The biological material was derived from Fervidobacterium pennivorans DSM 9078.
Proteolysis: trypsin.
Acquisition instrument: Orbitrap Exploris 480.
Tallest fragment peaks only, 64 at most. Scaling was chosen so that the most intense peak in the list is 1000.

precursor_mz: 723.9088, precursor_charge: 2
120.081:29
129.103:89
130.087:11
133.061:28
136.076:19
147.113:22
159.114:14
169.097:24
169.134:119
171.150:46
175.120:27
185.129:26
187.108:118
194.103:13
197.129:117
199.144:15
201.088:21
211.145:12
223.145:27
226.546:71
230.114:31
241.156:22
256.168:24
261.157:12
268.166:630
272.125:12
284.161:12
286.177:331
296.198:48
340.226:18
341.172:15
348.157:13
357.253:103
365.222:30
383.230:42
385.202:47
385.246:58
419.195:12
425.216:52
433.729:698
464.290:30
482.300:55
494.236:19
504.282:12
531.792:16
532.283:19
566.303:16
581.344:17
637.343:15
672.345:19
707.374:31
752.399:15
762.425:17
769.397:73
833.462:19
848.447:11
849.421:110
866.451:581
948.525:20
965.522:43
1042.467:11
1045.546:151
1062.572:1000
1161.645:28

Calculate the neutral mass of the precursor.
First m/z − 1.00728, then × 2: 1445.803 Da.

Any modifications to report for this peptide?
No.

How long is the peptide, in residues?
14 amino acid residues.

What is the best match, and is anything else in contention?
VSVVPVPPTNRAPN
Certainty: almost certain, 99%
Competing matches: none found

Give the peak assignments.
133.061: y1
159.114: a2
169.097: b2-H2O
169.134: VP-CO internal
171.150: VV-CO internal
187.108: b2
197.129: VP internal
199.144: VV internal
230.114: y2
268.166: b3-H2O
286.177: b3
296.198: VVP internal
357.253: a4
383.230: SVVP internal
385.202: y7++
385.246: b4
425.216: y8-NH3++
433.729: y8++
464.290: b5-H2O
482.300: b5
531.792: y10++
566.303: PPTNR internal
637.343: PPTNRA internal
672.345: y6
769.397: y7
848.447: y8-H2O
849.421: y8-NH3
866.451: y8
965.522: y9
1045.546: y10-NH3
1062.572: y10
1161.645: y11